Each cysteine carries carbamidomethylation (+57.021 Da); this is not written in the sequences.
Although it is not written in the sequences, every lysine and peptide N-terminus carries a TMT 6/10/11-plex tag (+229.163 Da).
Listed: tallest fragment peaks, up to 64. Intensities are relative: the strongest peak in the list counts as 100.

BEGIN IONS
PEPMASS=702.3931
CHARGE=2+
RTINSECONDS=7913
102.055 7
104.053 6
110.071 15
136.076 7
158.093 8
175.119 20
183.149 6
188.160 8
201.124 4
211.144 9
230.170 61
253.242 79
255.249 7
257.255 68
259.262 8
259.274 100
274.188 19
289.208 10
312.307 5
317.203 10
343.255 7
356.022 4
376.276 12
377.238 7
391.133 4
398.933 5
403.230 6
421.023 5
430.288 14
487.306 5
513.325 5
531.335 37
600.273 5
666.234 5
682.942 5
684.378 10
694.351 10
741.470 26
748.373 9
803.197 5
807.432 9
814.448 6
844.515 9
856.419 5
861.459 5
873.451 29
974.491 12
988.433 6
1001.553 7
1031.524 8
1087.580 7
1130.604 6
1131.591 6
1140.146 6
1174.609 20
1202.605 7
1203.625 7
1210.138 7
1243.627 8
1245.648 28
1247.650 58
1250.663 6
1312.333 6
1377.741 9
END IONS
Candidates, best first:
#1 SLTPLMEEVR [confident, 99%]
Modified residues: only the fixed ones | Protein's organism: Mytilus galloprovincialis | Measured neutral mass: 1402.772 Da
Annotation:
102.055  E immonium
104.053  M immonium
158.093  y1-NH3
175.119  y1
230.170  tag ion
274.188  y2
289.208  a1
317.203  b1
403.230  y3
430.288  b2
513.325  b3-H2O
531.335  b3
600.273  internal PLMEE
741.470  b5
856.419  y7-NH3
873.451  y7
974.491  y8
1001.553  b7
1087.580  y9
1130.604  b8

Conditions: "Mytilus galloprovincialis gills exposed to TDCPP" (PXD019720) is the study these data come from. The sample comes from Mytilus galloprovincialis. Conditions of this sample: run type: fraction series; material: gills; mixed conditions: control, solvent control (acetone) and TDCPP 10 µg/L at 7 and 28 days; extract: high pH reversed-phase peptide fraction; fraction: fraction 4. Digestion: trypsin. The mass spectrometer was LTQ Orbitrap Elite.